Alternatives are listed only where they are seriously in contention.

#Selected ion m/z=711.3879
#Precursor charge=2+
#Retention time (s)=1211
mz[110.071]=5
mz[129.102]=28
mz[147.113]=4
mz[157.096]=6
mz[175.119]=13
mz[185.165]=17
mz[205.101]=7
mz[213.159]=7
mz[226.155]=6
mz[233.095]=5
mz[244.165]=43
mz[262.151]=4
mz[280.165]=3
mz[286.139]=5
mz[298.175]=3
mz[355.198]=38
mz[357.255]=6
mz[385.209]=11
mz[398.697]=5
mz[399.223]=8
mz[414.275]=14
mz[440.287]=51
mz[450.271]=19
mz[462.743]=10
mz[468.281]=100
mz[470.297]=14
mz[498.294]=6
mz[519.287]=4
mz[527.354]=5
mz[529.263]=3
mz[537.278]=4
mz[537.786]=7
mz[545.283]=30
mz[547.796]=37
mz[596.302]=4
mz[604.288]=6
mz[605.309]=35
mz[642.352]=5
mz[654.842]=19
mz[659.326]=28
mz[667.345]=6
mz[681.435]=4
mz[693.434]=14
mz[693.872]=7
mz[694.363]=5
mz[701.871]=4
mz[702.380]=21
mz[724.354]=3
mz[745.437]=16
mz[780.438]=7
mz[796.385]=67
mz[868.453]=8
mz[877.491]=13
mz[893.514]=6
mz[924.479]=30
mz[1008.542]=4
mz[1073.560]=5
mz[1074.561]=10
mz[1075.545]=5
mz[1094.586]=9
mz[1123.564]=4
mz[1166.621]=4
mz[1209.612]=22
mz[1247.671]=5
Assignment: LVDGLKHNPWSR
Certainty: 0.99
Competing matches: none in contention
Precursor error: +2.6 ppm
Intensity explained: 48%
Backbone bonds with an ion: 10 of 11
Source protein: Thymidylate synthase (thyA, B2UP71)
Residues: 115-126
Taxon: Akkermansia muciniphila
Precursor neutral mass: 1420.761 Da
Stretches of unproven order: P9-W10
Annotated peaks:
175.12 → y1
262.15 → y2
545.28 → y4
659.33 → y5
796.39 → y6
398.70 → y6²⁺
924.48 → y7
462.74 → y7²⁺
519.29 → y8²⁺
1094.59 → y9
547.80 → y9²⁺
1209.61 → y10
605.31 → y10²⁺
654.84 → y11²⁺
213.16 → b2
385.21 → b4
498.29 → b5
877.49 → b8
596.30 → y10-H2O²⁺
745.44 → b7-H2O
185.17 → a2
470.30 → a5
702.38 → parent-H2O²⁺
286.14 → int(DGL)
110.07 → imm H
Probably mixed in: VRGQIPELPQER/2 at m/z 711.40, with y5 642.35, b7 780.44, y7 868.45, b8 893.51, y10 1166.62, b11 1247.67

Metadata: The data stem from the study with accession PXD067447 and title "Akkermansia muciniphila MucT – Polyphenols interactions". The material is from Akkermansia muciniphila ATCC BAA-835. The digest was prepared with trypsin. Instrument: Orbitrap Exploris 480; fragmentation: HCD.